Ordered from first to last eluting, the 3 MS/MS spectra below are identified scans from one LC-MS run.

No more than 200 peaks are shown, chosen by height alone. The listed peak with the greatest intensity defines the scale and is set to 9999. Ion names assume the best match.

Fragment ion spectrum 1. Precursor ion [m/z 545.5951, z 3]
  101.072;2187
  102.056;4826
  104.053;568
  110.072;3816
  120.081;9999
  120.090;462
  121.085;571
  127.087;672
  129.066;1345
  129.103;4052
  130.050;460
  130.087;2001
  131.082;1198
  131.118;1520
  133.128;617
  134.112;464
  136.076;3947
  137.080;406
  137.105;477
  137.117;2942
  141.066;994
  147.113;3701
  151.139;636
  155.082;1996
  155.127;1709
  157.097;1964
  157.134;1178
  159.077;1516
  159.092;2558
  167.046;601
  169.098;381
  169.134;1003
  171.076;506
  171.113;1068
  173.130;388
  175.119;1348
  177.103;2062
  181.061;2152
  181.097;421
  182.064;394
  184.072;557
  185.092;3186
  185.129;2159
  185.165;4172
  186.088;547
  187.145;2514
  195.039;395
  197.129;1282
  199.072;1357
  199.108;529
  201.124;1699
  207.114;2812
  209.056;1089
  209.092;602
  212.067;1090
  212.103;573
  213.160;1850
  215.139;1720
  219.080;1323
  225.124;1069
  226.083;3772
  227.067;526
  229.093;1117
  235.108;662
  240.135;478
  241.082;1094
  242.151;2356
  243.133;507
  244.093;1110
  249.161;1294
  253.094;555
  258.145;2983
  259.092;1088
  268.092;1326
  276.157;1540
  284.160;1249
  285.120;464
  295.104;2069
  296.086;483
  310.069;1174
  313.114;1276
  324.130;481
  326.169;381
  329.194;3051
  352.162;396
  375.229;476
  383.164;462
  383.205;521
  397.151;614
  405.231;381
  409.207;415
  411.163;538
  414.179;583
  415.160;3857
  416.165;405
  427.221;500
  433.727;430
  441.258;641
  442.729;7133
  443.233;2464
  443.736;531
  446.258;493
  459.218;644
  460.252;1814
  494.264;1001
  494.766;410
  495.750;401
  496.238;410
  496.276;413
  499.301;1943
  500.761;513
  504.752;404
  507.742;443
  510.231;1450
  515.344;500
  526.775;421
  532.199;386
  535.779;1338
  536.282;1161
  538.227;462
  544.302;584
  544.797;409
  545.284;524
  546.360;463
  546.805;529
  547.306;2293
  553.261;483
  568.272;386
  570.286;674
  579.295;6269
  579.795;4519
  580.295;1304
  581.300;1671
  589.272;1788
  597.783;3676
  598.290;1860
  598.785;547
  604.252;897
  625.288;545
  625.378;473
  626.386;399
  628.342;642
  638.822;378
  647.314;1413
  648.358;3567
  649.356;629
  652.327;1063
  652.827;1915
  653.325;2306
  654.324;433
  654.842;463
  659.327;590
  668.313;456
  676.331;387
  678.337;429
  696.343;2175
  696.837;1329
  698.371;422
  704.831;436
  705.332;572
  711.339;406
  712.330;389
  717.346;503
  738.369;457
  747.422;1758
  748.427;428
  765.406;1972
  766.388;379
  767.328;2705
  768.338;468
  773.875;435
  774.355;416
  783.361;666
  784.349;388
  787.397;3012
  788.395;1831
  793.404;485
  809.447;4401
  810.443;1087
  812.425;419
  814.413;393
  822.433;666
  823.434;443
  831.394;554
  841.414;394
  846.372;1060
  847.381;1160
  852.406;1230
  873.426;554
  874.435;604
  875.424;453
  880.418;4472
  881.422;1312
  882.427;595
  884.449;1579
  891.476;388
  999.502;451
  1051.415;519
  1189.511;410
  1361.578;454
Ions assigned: a(1) (102.056); immonium H (110.072); immonium F (120.081); immonium F isotope (121.085); y(1)-H2O (129.103); y(1)-NH3 (130.087); y(1) (147.113); b(2)-H2O (226.083); b(2)-NH3 (227.067); b(2) (244.093); y(2)-H2O (258.145); y(2) (276.157); b(3)-H2O (313.114); internal ADH (324.130); internal DHV (352.162); y(3) (375.229); internal SADH (411.163); y(4) (446.258); y(10)-H2O++ (526.775); y(10)++ (535.779); y(10)++ isotope (536.282); y(5) (547.306); y(11)-H2O++ (570.286); y(11)++ (579.295); y(11)++ isotope (579.795); y(11)++ 2nd isotope (580.295); y(6) (648.358); y(6) isotope (649.356); y(12)++ (652.827); y(12)++ isotope (653.325); y(13)++ (696.343); y(7) (747.422); y(7) isotope (748.427); y(9) (999.502); b(11) (1189.511)
Proposed peptide: ENSFSADHVTTAVEK [0.99]

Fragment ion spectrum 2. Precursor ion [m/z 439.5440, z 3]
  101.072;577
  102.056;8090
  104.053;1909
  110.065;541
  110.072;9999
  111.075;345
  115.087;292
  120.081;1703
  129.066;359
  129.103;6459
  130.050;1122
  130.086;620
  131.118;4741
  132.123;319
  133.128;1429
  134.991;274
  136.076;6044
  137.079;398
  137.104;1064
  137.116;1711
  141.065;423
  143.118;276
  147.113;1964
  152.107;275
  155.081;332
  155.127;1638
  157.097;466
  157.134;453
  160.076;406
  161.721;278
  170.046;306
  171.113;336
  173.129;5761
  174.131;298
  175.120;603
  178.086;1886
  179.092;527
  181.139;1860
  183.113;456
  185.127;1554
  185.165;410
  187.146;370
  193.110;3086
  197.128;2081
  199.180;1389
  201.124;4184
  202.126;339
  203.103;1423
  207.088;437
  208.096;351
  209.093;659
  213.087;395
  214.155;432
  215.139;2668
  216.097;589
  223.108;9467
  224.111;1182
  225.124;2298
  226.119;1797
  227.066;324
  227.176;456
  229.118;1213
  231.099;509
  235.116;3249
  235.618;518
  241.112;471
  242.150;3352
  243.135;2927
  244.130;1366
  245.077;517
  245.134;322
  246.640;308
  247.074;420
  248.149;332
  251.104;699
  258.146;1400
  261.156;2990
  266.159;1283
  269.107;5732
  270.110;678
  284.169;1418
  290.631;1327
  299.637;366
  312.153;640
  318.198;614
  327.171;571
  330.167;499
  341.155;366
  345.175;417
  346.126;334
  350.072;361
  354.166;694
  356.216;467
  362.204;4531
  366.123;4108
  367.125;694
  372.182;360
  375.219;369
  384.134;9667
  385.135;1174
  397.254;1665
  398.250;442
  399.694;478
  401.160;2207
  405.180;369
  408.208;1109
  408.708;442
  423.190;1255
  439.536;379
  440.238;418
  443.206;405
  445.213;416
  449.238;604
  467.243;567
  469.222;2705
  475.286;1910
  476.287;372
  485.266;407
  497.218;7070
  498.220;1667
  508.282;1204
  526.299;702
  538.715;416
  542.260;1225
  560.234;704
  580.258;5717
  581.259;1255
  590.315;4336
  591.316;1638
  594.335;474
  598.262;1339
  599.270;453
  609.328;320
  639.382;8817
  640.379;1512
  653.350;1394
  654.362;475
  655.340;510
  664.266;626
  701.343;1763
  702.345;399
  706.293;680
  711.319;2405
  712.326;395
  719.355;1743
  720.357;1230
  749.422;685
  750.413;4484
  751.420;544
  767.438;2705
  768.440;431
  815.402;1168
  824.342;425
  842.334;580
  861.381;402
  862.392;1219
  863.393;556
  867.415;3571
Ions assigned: immonium E (102.056); immonium M (104.053); immonium H (110.072); immonium H isotope (111.075); y(1)-H2O (129.103); y(1)-NH3 (130.086); y(1) (147.113); a(2) (241.112); y(2)-NH3 (244.130); y(2)-NH3 isotope (245.134); y(2) (261.156); b(2) (269.107); b(2) isotope (270.110); b(5)-H2O++ (290.631); b(5)++ (299.637); internal DIT-H2O (312.153); internal DIT (330.167); y(3)-NH3 (345.175); internal TED (346.126); y(3) (362.204); b(3)-H2O (366.123); b(3)-H2O isotope (367.125); b(3) (384.134); b(3) isotope (385.135); y(8)++ (467.243); a(4) (469.222); y(4) (475.286); y(4) isotope (476.287); b(4) (497.218); b(4) isotope (498.220); b(5)-H2O (580.258); b(5)-H2O isotope (581.259); y(5) (590.315); y(5) isotope (591.316); b(5) (598.262); b(5) isotope (599.270); y(6)-H2O (701.343); y(6)-H2O isotope (702.345); y(6) (719.355); y(6) isotope (720.357); b(7) (842.334)
Proposed peptide: HMDITEDLTNK [0.99]

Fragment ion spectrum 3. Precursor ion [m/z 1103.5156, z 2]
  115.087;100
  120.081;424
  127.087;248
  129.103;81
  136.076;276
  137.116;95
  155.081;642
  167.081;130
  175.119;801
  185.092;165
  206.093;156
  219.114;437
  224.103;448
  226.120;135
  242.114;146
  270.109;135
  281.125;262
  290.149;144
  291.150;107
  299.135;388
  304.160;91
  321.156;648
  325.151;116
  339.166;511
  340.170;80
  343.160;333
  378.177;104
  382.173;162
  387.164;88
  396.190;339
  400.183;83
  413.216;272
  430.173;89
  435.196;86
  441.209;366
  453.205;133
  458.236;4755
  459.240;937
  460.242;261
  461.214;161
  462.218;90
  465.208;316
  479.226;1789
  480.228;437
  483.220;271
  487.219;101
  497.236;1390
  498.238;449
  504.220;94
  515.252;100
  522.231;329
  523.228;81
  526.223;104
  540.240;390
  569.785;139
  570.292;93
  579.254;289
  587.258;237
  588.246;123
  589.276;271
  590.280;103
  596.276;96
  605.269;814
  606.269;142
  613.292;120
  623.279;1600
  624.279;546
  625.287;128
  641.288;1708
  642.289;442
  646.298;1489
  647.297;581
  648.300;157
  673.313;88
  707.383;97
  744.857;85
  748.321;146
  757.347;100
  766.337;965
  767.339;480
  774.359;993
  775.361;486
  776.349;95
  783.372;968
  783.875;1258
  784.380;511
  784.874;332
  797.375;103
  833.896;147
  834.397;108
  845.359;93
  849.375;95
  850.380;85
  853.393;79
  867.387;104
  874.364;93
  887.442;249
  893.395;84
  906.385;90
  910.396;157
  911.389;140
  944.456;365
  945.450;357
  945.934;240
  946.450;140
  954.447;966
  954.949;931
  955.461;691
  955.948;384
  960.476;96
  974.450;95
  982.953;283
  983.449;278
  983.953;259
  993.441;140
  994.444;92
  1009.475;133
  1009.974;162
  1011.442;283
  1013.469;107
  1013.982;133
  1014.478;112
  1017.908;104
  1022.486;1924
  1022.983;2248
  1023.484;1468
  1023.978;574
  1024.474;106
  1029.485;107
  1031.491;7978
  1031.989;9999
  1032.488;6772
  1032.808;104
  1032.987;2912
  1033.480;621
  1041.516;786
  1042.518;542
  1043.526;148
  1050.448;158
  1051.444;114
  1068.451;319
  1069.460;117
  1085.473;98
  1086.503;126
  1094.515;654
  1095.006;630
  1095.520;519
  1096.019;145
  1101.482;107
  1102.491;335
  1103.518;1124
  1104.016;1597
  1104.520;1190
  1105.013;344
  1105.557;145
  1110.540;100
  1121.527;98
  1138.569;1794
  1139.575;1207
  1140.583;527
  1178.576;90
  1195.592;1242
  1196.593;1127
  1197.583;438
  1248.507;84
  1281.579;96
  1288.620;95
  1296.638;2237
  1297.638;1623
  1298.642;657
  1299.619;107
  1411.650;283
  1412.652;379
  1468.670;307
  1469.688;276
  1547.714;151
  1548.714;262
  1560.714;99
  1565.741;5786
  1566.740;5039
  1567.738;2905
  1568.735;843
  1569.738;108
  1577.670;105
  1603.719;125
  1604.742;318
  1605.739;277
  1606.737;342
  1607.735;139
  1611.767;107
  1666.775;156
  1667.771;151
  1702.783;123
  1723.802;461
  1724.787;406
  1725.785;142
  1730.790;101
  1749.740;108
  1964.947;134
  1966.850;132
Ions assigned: internal PG-CO (127.087); internal PG (155.081); internal SP-H2O (167.081); y(1) (175.119); internal SP (185.092); b(3)-H2O (224.103); b(3) (242.114); internal PGD (270.109); b(4)-H2O (281.125); b(4) (299.135); y(2) (304.160); internal SPGP (339.166); internal SPGP isotope (340.170); internal PSGT (343.160); b(5)-H2O (378.177); b(5) (396.190); y(4)-NH3 (441.209); y(4) (458.236); y(4) isotope (459.240); y(4) 2nd isotope (460.242); b(6)-H2O (465.208); b(6) (483.220); internal PGPSGT (497.236); internal PGPSGT isotope (498.238); b(7)-H2O (522.231); b(7) (540.240); y(5) (589.276); y(5) isotope (590.280); a(8) (613.292); b(8)-H2O (623.279); b(8)-H2O isotope (624.279); b(8)-H2O 2nd isotope (625.287); b(8) (641.288); b(8) isotope (642.289); y(6) (646.298); y(6) isotope (647.297); y(6) 2nd isotope (648.300); y(7) (774.359); y(7) isotope (775.361); y(16)++ (783.372); y(16)++ isotope (783.875); y(16)++ 2nd isotope (784.380); y(17)++ (833.896); y(17)++ isotope (834.397); y(18)-H2O++ (853.393); y(8) (887.442); b(11) (910.396); y(9) (944.456); y(20)-NH3++ (945.934); y(20)++ (954.447); y(20)++ isotope (954.949); y(21)-NH3++ (974.450); y(21)++ (982.953); a(12) (983.449); b(12)-H2O (993.441); b(12)-H2O isotope (994.444); b(12) (1011.442); y(22)-H2O++ (1022.486); y(22)-H2O++ isotope (1022.983); y(22)-H2O++ 2nd isotope (1023.484); y(22)-H2O++ 3rd isotope (1023.978); y(22)++ (1031.491); y(22)++ isotope (1031.989); y(22)++ 2nd isotope (1032.488); y(22)++ 3rd isotope (1032.987); y(10) (1041.516); y(10) isotope (1042.518); y(10) 2nd isotope (1043.526); b(13)-H2O (1050.448); b(13)-H2O isotope (1051.444); b(13) (1068.451); b(13) isotope (1069.460); p-H2O++ (1094.515); p++ (1103.518); p++ isotope (1104.016); p++ 2nd isotope (1104.520); p++ 3rd isotope (1105.013); y(11)-NH3 (1121.527); y(11) (1138.569); y(11) isotope (1139.575); y(11) 2nd isotope (1140.583); y(12)-NH3 (1178.576); y(12) (1195.592); y(12) isotope (1196.593); y(13) (1296.638); y(13) isotope (1297.638); y(13) 2nd isotope (1298.642); y(14) (1411.650); y(14) isotope (1412.652); y(15) (1468.670); y(16)-H2O (1547.714); y(16)-NH3 (1548.714); b(18) (1560.714); y(16) (1565.741); y(16) isotope (1566.740); y(16) 2nd isotope (1567.738); y(16) 3rd isotope (1568.735); y(17) (1666.775); y(17) isotope (1667.771); y(18) (1723.802); b(20)-H2O (1730.790)
Proposed peptide: GSPGPSGTPGDTGPPGLQGMPGER [0.99]

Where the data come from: The biological source of the sample is Homo sapiens. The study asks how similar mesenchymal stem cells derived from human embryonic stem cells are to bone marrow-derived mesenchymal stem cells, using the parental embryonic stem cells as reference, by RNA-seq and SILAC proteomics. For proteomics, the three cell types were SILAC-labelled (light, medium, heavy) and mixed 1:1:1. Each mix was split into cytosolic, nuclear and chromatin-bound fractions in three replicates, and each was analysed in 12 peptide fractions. Sample conditions: material: cultured cells; method: SILAC triplex (light, medium, heavy), Q Exactive HCD DDA; mixed cell types: embryonic stem cells, embryonic stem cell-derived MSC, bone marrow-derived MSC; extract: nuclear protein fraction; fraction: 2. Protease for the digest: trypsin. Peptide fragmentation: HCD.